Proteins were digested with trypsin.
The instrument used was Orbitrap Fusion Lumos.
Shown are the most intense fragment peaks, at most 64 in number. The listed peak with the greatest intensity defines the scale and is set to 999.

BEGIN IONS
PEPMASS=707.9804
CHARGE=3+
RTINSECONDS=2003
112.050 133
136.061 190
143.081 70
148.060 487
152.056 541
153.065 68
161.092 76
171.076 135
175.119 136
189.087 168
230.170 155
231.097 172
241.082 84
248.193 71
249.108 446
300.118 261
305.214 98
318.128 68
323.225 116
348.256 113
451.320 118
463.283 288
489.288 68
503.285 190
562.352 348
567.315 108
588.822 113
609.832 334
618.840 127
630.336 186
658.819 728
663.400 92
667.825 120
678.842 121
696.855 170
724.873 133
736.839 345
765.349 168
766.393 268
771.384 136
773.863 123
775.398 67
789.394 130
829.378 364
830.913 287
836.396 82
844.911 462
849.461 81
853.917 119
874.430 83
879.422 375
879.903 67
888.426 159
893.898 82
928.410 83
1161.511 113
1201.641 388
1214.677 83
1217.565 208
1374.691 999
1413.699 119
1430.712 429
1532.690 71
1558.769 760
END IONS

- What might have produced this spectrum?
  1) (tmtpro)-GTVTGERQS(ph)GDGQESTE | secure, 99%

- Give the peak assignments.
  [(148.060, "y1"), (231.097, "y2-18"), (249.108, "y2"), (305.214, "tag ion"), (318.128, "y3-18"), (463.283, "b2"), (503.285, "b7^2"), (562.352, "b3"), (567.315, "b8^2"), (630.336, "b10-98^2"), (663.400, "b4"), (736.839, "b11^2"), (765.349, "b12^2"), (829.378, "b13^2"), (844.911, "b14-98^2"), (849.461, "b6"), (888.426, "b15-98^2"), (893.898, "b14^2"), (928.410, "b15-18^2"), (1374.691, "b11-98")]